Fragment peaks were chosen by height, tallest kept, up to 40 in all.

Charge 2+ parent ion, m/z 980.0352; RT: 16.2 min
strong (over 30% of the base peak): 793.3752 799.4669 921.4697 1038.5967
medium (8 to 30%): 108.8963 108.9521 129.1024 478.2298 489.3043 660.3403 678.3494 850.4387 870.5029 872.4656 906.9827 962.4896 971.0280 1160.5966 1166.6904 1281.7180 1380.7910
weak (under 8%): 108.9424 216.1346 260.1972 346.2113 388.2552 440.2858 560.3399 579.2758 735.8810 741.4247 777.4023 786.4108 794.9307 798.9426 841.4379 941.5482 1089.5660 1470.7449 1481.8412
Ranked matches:
#1 SKFDTVDKPAAPAAATQLK (confidence 99%)
Chemical formula: C87H143N23O28 | Monoisotopic mass: 1958.0473 Da | Explained intensity: 91% | Cleavages seen: 15 of 18 | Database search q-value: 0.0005 | Source protein: S-layer protein (slp, Q6M088) | Residues: 323-341 | Organism: Methanococcus maripaludis | Order taken from the database: S1-K2, P12-A14
Ion assignments: 1038.5967 = y11 | 921.4697 = b8 | 793.3752 = b7 | 799.4669 = y8 | 1166.6904 = y12 | 1281.7180 = y13 | 971.0280 = parent-H2O++ | 1160.5966 = b11 | 678.3494 = b6 | 872.4656 = y17++ | 850.4387 = b17++ | 906.9827 = b18++ | 478.2298 = b4 | 660.3403 = b6-H2O | 489.3043 = y4 | 870.5029 = y9 | 129.1024 = y1-H2O | 1380.7910 = y14 | 579.2758 = b5 | 560.3399 = y5 | 260.1972 = y2 | 216.1346 = b2 | 841.4379 = b17-H2O++ | 388.2552 = y3 | 777.4023 = b16-H2O++ | 1470.7449 = b15 | 786.4108 = b16++ | 741.4247 = y15++ | 1089.5660 = b10 | 798.9426 = y16++ | 941.5482 = y10 | 1481.8412 = y15 | 735.8810 = b15++

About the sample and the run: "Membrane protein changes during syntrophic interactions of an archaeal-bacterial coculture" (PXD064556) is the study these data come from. The study's record names Nitratidesulfovibrio vulgaris str. Hildenborough and Methanococcus maripaludis S2. Sample details: treatment: monoculture; material: whole cells; medium: CCMA medium, anaerobic, 37 °C; time: stationary phase. Cleavage enzyme: trypsin. MS2 spectra: HCD, acquired on Orbitrap Exploris 480.